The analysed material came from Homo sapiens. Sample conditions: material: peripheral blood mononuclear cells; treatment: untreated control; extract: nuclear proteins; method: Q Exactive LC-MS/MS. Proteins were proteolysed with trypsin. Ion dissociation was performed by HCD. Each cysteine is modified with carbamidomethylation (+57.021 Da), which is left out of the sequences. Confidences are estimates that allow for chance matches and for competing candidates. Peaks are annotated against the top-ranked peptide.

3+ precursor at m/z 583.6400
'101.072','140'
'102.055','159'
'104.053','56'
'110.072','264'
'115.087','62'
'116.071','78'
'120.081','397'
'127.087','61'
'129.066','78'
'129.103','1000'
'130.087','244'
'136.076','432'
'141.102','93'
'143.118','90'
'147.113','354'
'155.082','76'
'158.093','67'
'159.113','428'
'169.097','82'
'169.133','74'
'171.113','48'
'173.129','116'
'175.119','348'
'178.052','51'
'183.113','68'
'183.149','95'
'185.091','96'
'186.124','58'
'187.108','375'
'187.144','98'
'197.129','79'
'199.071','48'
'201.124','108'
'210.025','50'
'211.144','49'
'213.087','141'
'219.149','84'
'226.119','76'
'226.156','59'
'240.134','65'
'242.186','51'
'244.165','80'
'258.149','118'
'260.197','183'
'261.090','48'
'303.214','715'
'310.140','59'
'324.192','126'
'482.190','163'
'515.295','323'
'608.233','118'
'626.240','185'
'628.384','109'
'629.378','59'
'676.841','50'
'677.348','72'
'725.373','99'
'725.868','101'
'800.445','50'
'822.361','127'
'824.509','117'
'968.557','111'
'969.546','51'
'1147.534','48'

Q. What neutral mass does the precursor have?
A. 1747.898 Da, calculated as (m/z − 1.00728) × 3.

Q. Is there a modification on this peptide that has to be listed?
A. Yes, the peptide carries deamidation on N8.

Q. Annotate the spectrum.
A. [(175.12, "y1"), (303.21, "y2"), (515.30, "y4"), (258.15, "y4 2+"), (628.38, "y5"), (824.51, "y7"), (968.56, "y9"), (676.84, "y13 2+"), (725.37, "y14 2+"), (187.11, "b2"), (158.09, "y1-NH3"), (169.10, "b2-H2O"), (159.11, "a2"), (310.14, "internal PPD"), (482.19, "internal PPDGN[Deamidated]"), (677.35, "y13 2+ isotope"), (725.87, "y14 2+ isotope")]

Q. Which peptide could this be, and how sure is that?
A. SVLPPDGN[Deamidated]GSPVLPDKR
How sure: 90%
Not ruled out: none

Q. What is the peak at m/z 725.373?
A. That's y14 2+ at m/z 725.373, in other words the last 14 residues (PPDGNGSPVLPDKR), charge 2+.

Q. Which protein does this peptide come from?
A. ADP-ribosylation factor-like protein 6-interacting protein 6 (ARL6IP6, Q8N6S5), residues 71 to 87.

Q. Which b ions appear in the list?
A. b2.